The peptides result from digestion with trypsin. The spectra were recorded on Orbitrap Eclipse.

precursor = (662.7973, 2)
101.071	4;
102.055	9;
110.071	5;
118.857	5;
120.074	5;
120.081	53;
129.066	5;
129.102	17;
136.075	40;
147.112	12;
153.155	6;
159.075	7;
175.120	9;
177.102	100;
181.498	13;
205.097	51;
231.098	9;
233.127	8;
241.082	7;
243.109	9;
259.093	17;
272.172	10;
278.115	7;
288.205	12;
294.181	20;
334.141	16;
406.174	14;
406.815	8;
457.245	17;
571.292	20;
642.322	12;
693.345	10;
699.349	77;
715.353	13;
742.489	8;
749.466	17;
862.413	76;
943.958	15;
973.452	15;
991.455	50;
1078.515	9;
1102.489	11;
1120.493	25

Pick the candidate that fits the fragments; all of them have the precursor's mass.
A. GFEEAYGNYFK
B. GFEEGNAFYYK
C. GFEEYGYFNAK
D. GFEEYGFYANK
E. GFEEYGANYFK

Best fit: E
Matched b and y fragment ions: 9 for A, 6 for B, 8 for C, 8 for D and 11 for E.

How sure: very strong
Fragment ions: 177.102 -> a(2)+, 699.349 -> y(6)+, 862.413 -> y(7)+, 120.081 -> Imm-F, 205.097 -> b(2)+, 991.455 -> y(8)+, 136.075 -> Imm-Y, 1120.493 -> y(9)+, 571.292 -> y(4)+, 294.181 -> y(2)+, 259.093 -> internal EE, 129.102 -> y(1)-H2O+, 457.245 -> y(3)+, 334.141 -> b(3)+, 973.452 -> y(8)-H2O+, 406.174 -> internal YGAN, 642.322 -> y(5)+, 147.112 -> y(1)+, 1102.489 -> y(9)-H2O+, 102.055 -> Imm-E, 231.098 -> internal EE-CO, 243.109 -> internal GAN, 278.115 -> internal NY, 241.082 -> internal EE-H2O, 129.066 -> internal GA, 101.071 -> internal GA-CO